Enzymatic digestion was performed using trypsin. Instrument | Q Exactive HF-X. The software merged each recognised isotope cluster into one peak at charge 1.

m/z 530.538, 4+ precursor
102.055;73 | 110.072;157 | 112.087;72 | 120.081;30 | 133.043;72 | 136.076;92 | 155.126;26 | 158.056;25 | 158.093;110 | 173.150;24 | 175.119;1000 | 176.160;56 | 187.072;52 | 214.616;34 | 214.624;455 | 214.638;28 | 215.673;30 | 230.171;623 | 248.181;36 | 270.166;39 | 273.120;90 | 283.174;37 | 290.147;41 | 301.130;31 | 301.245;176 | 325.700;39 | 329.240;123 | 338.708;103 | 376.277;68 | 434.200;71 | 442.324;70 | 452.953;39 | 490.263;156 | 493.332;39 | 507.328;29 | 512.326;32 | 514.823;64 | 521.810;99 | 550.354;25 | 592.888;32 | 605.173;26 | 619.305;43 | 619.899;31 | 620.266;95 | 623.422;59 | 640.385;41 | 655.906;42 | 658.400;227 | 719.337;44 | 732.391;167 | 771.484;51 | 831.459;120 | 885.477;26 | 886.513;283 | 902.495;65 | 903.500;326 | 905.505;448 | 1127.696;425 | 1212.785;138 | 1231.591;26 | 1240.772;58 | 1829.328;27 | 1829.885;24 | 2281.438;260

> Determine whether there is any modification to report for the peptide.
Yes, a TMT 6/10/11-plex tag on K3, carbamidomethylation on C5 and carbamidomethylation on C9.

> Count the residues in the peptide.
16 residues long.

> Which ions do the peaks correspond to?
175.119 y1, 290.147 y2, 434.200 y4, 620.266 y6, 719.337 y7, 507.328 b6^2+, 1127.696 b7, 1240.772 b8, 158.093 y1-17, 273.120 y2-17, 1212.785 a8, 102.055 imm E, 112.087 imm R-17, 133.043 imm C(cam), 230.171 intact tag

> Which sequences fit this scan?
IRK[+229.1629]LC[+57.0215]LNIC[+57.0215]VGESGDR (prob. 99%)

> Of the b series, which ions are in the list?
b6, b7 and b8.

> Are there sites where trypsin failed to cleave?
2 (after R2 and K3).

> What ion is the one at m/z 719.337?
Peak at m/z 719.337, assigned y7: the last 7 residues (VGESGDR), charge 1+.

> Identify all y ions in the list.
y1, y2, y4, y6 and y7.